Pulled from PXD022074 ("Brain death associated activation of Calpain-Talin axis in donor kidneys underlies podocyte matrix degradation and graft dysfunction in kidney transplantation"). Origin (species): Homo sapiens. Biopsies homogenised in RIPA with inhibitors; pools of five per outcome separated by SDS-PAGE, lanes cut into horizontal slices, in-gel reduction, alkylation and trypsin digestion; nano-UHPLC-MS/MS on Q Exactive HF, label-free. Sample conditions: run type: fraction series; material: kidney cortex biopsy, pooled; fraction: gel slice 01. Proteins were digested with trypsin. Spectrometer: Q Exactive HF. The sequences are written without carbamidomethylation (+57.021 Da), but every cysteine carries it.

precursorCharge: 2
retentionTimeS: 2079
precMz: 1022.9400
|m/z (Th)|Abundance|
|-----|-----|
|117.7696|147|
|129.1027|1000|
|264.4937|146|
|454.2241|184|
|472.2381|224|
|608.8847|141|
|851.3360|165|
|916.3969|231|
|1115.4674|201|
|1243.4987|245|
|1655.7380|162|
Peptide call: DVKESDQGAYTCEAMNAR
Match confidence: 0.60
Neutral mass: 2043.865 Da
Fragment matches:
851.3360 y7
1115.4674 y9
1243.4987 y11
472.2381 b4
454.2241 b4-H2O